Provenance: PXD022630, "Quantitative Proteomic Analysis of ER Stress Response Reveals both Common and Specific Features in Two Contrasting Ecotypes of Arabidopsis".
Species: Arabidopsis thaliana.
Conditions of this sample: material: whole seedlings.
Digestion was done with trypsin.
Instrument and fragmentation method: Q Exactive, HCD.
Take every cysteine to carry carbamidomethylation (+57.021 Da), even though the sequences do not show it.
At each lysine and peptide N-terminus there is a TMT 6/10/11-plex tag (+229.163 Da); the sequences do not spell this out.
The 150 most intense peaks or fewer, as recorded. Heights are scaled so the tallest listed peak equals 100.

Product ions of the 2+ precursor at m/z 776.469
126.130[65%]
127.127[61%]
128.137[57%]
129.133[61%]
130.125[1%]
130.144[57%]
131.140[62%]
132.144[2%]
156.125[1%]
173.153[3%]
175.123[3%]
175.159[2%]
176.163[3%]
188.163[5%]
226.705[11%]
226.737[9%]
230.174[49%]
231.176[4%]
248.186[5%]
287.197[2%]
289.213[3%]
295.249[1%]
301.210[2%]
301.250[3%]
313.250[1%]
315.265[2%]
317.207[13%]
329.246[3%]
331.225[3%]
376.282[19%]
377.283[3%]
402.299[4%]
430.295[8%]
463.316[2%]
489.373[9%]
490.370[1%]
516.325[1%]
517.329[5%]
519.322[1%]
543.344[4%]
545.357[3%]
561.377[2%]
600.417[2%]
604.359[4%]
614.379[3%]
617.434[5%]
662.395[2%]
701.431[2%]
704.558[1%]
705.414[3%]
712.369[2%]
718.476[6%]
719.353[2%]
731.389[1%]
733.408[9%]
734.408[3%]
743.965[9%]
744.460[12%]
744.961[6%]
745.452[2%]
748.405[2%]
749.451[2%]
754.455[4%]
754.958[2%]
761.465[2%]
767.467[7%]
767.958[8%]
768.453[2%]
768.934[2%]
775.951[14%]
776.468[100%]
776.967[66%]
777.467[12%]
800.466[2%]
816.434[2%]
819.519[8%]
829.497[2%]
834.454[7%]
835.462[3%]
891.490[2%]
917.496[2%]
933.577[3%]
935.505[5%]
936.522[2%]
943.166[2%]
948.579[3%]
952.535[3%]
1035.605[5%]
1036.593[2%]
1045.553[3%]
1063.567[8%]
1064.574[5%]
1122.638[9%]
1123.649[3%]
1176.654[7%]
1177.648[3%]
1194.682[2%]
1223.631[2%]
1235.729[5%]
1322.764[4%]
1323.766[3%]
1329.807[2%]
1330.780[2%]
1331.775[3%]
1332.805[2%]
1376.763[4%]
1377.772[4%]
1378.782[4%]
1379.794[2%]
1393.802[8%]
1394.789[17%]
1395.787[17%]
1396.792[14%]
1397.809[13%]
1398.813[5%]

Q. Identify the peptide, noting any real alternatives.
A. SLSSETTQLK - firm, 99%

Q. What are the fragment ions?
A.
precursor++ 776.468
precursor++ isotope 776.967
reporter 126.130
reporter 131.140
reporter 127.127
reporter 129.133
reporter 128.137
reporter 130.144
cleaved tag 230.174
y1+ 376.282
b1+ 317.207
precursor++ 2nd isotope 777.467
b5+ 733.408
y8+ 1122.638
y2+ 489.373
b8+ 1063.567
b2+ 430.295
y5+ 819.519
precursor-NH3++ 767.958
precursor-H2O++ 767.467
b9+ 1176.654
b6+ 834.454
y4+ 718.476
y3+ 617.434
y9+ 1235.729
b3+ 517.329
y7+ 1035.605
b7+ 935.505
b8+ isotope 1064.574
b4+ 604.359
a2+ 402.299
cleaved tag isotope 231.176
a1+ 289.213
b5+ isotope 734.408
a5+ 705.414
b8-H2O+ 1045.553
y8+ isotope 1123.649
b9+ isotope 1177.648
y1+ isotope 377.283
b6+ isotope 835.462
y6+ 948.579
b7-H2O+ 917.496
y7+ isotope 1036.593
b7+ isotope 936.522
reporter isotope 132.144
b6-H2O+ 816.434
precursor-NH3++ isotope 768.453
y2+ isotope 490.370